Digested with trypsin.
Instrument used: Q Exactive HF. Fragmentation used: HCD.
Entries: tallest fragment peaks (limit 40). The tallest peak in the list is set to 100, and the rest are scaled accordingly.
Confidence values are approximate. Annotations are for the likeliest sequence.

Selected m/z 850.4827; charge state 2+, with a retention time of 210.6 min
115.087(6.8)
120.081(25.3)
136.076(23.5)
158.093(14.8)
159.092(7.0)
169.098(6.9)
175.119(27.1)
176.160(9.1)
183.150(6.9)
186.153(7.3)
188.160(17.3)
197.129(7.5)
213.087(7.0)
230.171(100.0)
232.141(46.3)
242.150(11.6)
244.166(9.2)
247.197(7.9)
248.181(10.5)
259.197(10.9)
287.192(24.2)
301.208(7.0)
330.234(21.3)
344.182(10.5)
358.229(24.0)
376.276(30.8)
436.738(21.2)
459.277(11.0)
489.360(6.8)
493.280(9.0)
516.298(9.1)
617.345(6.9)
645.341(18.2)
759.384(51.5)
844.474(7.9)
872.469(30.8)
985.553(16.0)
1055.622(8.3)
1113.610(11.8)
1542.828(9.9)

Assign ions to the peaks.
175.119 (y1), 232.141 (y2), 1055.622 (y9), 287.192 (b1), 358.229 (b2), 459.277 (b3), 516.298 (b4), 645.341 (b5), 759.384 (b6), 872.469 (b7), 985.553 (b8), 1113.610 (b9), 158.093 (y1-NH3), 259.197 (a1), 330.234 (a2), 617.345 (a5), 844.474 (a7), 242.150 (internal-LQ), 230.171 (intact tag)

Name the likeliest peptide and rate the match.
- [TMT6plex]-GATGENLLQLLEGR (prob. 99%)

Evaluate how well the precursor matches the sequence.
Using the theoretical m/z of 850.4806, one obtains an error of +2.4 ppm.

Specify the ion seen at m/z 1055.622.
The ion at m/z 1055.622 is y9, corresponding to the last 9 residues (NLLQLLEGR), charge 1+.

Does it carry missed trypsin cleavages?
It has none.

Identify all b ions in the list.
b1, b2, b3, b4, b5, b6, b7, b8 and b9.